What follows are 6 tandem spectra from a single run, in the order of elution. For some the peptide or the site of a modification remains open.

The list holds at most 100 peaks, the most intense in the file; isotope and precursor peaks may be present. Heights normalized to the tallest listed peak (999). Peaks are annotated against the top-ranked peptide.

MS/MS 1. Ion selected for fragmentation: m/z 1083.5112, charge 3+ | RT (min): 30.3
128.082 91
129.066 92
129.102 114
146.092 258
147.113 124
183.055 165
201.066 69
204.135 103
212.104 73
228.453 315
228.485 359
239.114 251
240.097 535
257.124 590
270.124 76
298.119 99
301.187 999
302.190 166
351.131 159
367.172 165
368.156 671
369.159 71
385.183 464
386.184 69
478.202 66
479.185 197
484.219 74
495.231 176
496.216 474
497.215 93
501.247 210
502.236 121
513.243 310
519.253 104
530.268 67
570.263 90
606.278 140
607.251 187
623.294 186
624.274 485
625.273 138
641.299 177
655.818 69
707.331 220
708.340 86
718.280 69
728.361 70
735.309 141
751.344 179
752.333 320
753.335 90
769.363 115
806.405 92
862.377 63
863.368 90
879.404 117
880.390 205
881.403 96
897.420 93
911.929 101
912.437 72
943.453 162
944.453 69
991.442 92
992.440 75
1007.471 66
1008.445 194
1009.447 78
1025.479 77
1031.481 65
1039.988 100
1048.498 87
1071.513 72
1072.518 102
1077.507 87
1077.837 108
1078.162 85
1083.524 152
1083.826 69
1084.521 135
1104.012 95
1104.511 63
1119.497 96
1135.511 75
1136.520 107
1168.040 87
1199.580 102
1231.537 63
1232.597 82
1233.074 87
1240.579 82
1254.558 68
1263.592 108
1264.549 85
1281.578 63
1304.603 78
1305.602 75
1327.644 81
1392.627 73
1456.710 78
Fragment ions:
y1 +K 147.113
y2 +G 204.135
y3 +P 301.187
y4 +W(+31.99) 519.253
y5 +S 606.278
y6 +T 707.331
y7 +V 806.405
y8 +H 943.453
y9 +Q 1071.513
y10 +Q 1199.580
y11 +Q 1327.644
y12++ +Q 728.361
y17++ 1048.498
y20++ +QQQ 1240.579
y21++ +Q 1304.603
b2 +QQ 257.124
b3 +Q 385.183
b4 +Q 513.243
b5 +Q 641.299
b6 +Q 769.363
b7 +Q 897.420
b8 +Q 1025.479
b10 +QQ 1281.578
y1-H2O 129.102
y4-H2O 501.247
y4-NH3 502.236
y11-NH3++ 655.818
y15-NH3++ 911.929
y17-NH3++ 1039.988
y18-NH3++ 1104.012
y19-NH3++ 1168.040
b2-H2O 239.114
b2-NH3 240.097
b3-H2O 367.172
b3-NH3 368.156
b4-H2O 495.231
b4-NH3 496.216
b5-H2O 623.294
b5-NH3 624.274
b6-H2O 751.344
b6-NH3 752.333
b7-H2O 879.404
b7-NH3 880.390
b8-H2O 1007.471
b8-NH3 1008.445
b9-H2O 1135.511
b9-NH3 1136.520
b10-H2O 1263.592
b10-NH3 1264.549
b11-NH3 1392.627
prec-H2O+++ 1077.507
y3 13C 302.190
b3-NH3 13C 369.159
b3 13C 386.184
b4-NH3 13C 497.215
b5-NH3 13C 625.273
y6 13C 708.340
b6-NH3 13C 753.335
y15-NH3++ 13C 912.437
y8 13C 944.453
b8-NH3 13C 1009.447
prec-H2O+++ 13C 1077.837
prec-H2O+++ 13C2 1078.162
y18-NH3++ 13C 1104.511
Call: QQQQQQQQQQQQQQQQQQHVTSW(+31.99)PGK
Confidence: 90%
Other contenders: nothing close

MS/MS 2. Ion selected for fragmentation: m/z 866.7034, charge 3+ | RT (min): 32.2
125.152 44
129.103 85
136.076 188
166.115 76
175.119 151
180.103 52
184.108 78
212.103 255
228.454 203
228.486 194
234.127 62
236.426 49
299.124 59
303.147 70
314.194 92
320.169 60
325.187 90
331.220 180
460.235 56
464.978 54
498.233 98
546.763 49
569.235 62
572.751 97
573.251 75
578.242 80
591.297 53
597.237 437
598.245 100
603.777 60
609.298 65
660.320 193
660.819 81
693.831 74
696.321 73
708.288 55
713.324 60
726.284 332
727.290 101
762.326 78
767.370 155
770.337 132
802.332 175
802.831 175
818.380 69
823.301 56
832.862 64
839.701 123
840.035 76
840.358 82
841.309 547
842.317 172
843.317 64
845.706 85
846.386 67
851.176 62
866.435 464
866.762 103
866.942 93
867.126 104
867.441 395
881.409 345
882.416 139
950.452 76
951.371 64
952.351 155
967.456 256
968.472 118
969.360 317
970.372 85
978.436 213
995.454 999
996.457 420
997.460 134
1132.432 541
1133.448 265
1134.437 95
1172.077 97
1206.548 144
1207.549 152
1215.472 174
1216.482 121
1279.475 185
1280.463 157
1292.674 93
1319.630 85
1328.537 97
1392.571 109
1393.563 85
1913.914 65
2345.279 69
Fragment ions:
y1 +R 175.119
y2 +R 331.220
y2++ 166.115
y4 +C(+47.98)D 597.237
y4++ 299.124
y5 +E 726.284
y6 +D 841.309
y7 +Q 969.360
y8 +Y 1132.432
y9 +M(+15.99) 1279.475
y10 +L 1392.571
y12++ +PN 802.332
b2 +YR 320.169
b5 +TTS 609.298
b6 +S 696.321
b7 +A 767.370
b8 +N 881.409
b9 +N 995.454
b9++ 498.233
b10++ +P 546.763
b11 +N 1206.548
b11++ 603.777
b12 +L 1319.630
b12++ 660.320
b19++ 1134.437
y2-NH3 314.194
y6-H2O 823.301
y7-H2O 951.371
y7-NH3 952.351
y9-CH4SO 1215.472
b2-NH3 303.147
b5-H2O 591.297
b9-NH3 978.436
a9 967.456
internal-NP-CO 184.108
internal-NP 212.103
internal-PNL 325.187
imm(Y) 136.076
y4 13C 598.245
b12++ 13C 660.819
y5 13C 727.290
y12++ 13C 802.831
y6 13C 842.317
y6 13C2 843.317
b8 13C 882.416
y7 13C 970.372
b9 13C 996.457
b9 13C2 997.460
b11 13C 1207.549
y9-CH4SO 13C 1216.482
y10 13C 1393.563
Call: YRTTSSANNPNLM(+15.99)YQDEC(+47.98)DRR
Confidence: 90%
Other contenders: nothing close

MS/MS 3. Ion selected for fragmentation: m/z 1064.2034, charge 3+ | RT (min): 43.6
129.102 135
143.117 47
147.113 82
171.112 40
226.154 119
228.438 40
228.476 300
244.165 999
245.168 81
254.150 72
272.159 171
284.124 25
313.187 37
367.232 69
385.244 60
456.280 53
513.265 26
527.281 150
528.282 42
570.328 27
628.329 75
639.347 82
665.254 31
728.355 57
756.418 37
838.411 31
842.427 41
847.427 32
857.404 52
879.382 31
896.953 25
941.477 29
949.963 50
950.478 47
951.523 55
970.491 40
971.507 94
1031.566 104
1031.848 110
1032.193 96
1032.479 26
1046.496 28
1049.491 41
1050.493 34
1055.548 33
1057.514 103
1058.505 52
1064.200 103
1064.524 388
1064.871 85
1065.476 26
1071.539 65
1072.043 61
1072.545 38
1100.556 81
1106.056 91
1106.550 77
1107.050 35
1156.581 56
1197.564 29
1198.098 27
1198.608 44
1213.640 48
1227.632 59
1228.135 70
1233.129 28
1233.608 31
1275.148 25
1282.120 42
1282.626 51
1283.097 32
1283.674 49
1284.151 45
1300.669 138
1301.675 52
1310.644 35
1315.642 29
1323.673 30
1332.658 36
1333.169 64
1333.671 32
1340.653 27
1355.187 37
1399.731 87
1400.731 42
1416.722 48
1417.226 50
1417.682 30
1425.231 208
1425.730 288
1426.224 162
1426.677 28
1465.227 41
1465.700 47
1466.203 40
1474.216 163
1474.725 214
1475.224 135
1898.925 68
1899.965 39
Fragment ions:
y1 +K 147.113
y2 +P 244.165
y5 +PAD 527.281
y6 +T 628.329
y7 +K 756.418
y9 +SQ 971.507
y10 +E 1100.556
y11 +L 1213.640
y12 +S 1300.669
y13 +V 1399.731
y20++ 1071.539
y23++ +PSK 1227.632
b2 +AV 171.112
b3 +T 272.159
b4 +I 385.244
b5 +A 456.280
b6 +N 570.328
b10 1049.491
b24++ 1282.120
b25++ +T 1332.658
b27++ +PA 1416.722
b28++ +D 1474.216
y1-H2O 129.102
y2-H2O 226.154
y16-NH3++ 842.427
y18-H2O++ 970.491
b3-H2O 254.150
b4-H2O 367.232
b7-H3PO4 639.347
b10-H3PO4 951.523
b10-NH3 1032.479
b17-H3PO4++ 847.427
b24-H3PO4++ 1233.129
b25-H3PO4++ 1283.674
b28-H3PO4++ 1425.231
b28-H2O++ 1465.227
b28-NH3++ 1465.700
a2 143.117
prec+++ 1064.200
internal-PAD 284.124
internal-PSK 313.187
y2 13C 245.168
y5 13C 528.282
b10 13C 1050.493
y20++ 13C 1072.043
y20++ 13C2 1072.545
y23++ 13C 1228.135
b24++ 13C 1282.626
y12 13C 1301.675
b25++ 13C 1333.169
b25++ 13C2 1333.671
y13 13C 1400.731
b27++ 13C 1417.226
b28-H3PO4++ 13C 1425.730
b28-H3PO4++ 13C2 1426.224
b28-NH3++ 13C 1466.203
b28++ 13C 1474.725
b28++ 13C2 1475.224
Call: AVTIANS(+79.97)PSKPSEKDSVVSLESQKTPADPK
Confidence: 98%
Other contenders: nothing close

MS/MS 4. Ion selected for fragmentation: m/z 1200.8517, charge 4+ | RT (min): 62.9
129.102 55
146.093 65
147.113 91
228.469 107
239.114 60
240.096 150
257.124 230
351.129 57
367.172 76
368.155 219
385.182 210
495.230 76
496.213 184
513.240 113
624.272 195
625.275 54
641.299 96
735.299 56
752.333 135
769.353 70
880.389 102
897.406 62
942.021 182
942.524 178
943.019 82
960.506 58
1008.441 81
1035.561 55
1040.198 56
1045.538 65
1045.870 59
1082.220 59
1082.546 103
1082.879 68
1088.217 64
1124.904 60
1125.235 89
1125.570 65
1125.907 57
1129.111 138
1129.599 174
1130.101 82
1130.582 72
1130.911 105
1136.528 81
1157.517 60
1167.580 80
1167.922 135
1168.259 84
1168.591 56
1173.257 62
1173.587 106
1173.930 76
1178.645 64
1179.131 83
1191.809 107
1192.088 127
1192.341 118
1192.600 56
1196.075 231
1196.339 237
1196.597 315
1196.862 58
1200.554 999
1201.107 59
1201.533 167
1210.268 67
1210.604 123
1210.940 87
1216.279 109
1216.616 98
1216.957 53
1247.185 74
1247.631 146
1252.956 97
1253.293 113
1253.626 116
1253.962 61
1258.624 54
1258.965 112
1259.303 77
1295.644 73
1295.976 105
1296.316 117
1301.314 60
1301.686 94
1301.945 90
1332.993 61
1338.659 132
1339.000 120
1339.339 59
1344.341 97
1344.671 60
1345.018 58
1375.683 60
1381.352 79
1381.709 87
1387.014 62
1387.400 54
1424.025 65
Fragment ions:
y1 +K 147.113
y16++ 942.021
y19++ +TSW 1129.111
y20++ +V 1178.645
y21++ +H 1247.185
y28+++ 1130.582
y29+++ +Q 1173.257
y31+++ +QQ 1258.624
y32+++ +Q 1301.314
b2 +QQ 257.124
b3 +Q 385.182
b4 +Q 513.240
b5 +Q 641.299
b6 +Q 769.353
b7 +Q 897.406
y1-H2O 129.102
b2-H2O 239.114
b2-NH3 240.096
b3-H2O 367.172
b3-NH3 368.155
b4-H2O 495.230
b4-NH3 496.213
b5-NH3 624.272
b6-NH3 752.333
b7-NH3 880.389
b8-NH3 1008.441
b9-NH3 1136.528
prec-NH3++++ 1196.075
b5-NH3 13C 625.275
y16++ 13C 942.524
y16++ 13C2 943.019
y28+++ 13C 1130.911
y29+++ 13C 1173.587
y29+++ 13C2 1173.930
y31+++ 13C 1258.965
y31+++ 13C2 1259.303
Call: QQQQQQQQQQQQQQQQQQHVTSWPGKQVETLRLWEEAVK selected as M+2
Confidence: 75%
Other contenders: QQQQQQQQQQQQQQQQQQ(+0.98)HVTSWPGKQVETLRLWEEAVK selected as M+1 [10%]
Either deamidation, or the instrument picked a heavier isotope.

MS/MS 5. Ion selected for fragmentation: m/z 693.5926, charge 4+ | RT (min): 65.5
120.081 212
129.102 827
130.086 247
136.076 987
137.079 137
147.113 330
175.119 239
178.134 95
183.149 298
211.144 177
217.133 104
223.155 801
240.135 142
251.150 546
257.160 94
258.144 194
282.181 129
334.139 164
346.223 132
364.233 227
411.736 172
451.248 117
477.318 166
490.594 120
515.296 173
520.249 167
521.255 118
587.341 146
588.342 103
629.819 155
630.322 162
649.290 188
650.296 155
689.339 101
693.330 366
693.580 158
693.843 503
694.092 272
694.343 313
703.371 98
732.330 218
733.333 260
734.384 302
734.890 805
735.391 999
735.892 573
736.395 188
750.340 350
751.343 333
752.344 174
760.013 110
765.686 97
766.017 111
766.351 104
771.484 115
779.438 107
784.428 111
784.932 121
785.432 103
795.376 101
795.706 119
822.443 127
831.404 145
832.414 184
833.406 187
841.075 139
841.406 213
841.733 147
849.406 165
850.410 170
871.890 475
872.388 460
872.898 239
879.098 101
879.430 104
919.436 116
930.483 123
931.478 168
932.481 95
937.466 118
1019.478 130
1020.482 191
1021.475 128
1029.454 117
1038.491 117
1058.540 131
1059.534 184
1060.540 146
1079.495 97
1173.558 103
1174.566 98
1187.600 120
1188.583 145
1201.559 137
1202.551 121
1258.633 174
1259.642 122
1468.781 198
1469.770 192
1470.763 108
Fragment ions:
y1 +K 147.113
y8 1038.491
y14++ 871.890
y18++ 1079.495
y19+++ +H 765.686
y21+++ +LI 841.075
b2 +HI 251.150
b3 +L 364.233
b4 +I 477.318
b8++ 451.248
b9++ +K 515.296
b20+++ 795.376
y1-H2O 129.102
y1-NH3 130.086
y2-H2O 257.160
y2-NH3 258.144
y8-H2O 1020.482
a2 223.155
prec-NH3++++ 689.339
imm(F) 120.081
y19+++ 13C 766.017
y19+++ 13C2 766.351
b20+++ 13C 795.706
y21+++ 13C 841.406
y14++ 13C 872.388
Call: HILIHTGEKPFECDICD(-18.01)M(+15.99)RFIQK
Confidence: 50%
Other contenders: HILIHTGEKPFECD(-18.01)ICDM(+15.99)RFIQK [5%]
Too few site-determining ions to place the modification firmly.

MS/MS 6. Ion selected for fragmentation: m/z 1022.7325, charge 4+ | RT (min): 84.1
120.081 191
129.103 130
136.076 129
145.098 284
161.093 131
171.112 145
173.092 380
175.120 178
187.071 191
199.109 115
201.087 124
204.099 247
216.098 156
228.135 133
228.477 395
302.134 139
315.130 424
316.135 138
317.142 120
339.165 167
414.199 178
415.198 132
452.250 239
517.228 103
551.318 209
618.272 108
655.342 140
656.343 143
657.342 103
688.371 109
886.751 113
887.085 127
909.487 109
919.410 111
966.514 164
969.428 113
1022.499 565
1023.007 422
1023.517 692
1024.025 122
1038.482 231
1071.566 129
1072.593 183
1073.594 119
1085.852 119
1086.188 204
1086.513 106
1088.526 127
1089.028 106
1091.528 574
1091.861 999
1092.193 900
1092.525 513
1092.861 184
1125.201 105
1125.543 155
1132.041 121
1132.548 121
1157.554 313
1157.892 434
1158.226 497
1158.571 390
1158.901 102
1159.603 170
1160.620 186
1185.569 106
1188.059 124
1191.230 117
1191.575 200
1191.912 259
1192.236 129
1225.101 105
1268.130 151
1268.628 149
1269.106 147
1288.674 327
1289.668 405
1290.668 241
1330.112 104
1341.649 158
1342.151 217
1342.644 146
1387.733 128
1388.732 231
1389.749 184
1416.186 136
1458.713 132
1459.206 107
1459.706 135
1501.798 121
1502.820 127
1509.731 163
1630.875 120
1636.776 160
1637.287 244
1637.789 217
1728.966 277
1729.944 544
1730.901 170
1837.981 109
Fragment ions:
y1 +R 175.120
y19++ 1088.526
y20++ +S 1132.041
y23++ +SGK 1268.130
y24++ +F 1341.649
y26++ +SF 1458.713
y30++ 1636.776
y30+++ 1091.528
y31+++ +T 1125.201
y32+++ +P 1157.554
y33+++ +T 1191.230
b2 +TA 173.092
b3 +E 302.134
b5 +SQ 517.228
b6 +T 618.272
b29-NH3++ 1509.731
a2 145.098
internal-SQTP 414.199
imm(F) 120.081
y19++ 13C 1089.028
y30+++ 13C 1091.861
y30+++ 13C2 1092.193
y30+++ 13C3 1092.525
y31+++ 13C 1125.543
y20++ 13C 1132.548
y32+++ 13C 1157.892
y32+++ 13C2 1158.226
y33+++ 13C 1191.575
y33+++ 13C2 1191.912
y33+++ 13C3 1192.236
y23++ 13C 1268.628
y24++ 13C 1342.151
y24++ 13C2 1342.644
y26++ 13C 1459.206
y26++ 13C2 1459.706
y30++ 13C 1637.287
y30++ 13C2 1637.789
Call: TAESQTPTPSATSFFSGKSPVT(-18.01)TLLECM(+15.99)HKLGNSCEFR
Confidence: 10%
Other contenders: TAESQTPTPSATSFFSGKSPVTT(-18.01)LLECM(+15.99)HKLGNSCEFR [10%]; TAESQTPTPSATSFFSGKSPVTTLLECM(+15.99)HKLGNS(-18.01)CEFR [5%]; TAESQTPTPSATSFFSGKSPVTTLLE(-18.01)CM(+15.99)HKLGNSCEFR [5%]
Too few site-determining ions to place the modification firmly.

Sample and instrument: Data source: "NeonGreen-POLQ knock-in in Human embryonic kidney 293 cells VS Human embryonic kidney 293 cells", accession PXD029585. Material from Homo sapiens was analysed. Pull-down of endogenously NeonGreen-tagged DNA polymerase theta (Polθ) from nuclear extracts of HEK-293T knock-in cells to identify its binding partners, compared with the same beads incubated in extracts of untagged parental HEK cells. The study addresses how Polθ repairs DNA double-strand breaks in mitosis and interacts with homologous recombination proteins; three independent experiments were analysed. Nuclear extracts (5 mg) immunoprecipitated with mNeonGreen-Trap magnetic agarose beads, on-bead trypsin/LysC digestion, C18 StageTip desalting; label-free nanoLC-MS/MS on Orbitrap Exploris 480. The protease used was trypsin. The spectra come from Orbitrap Exploris 480, and fragmentation was by HCD.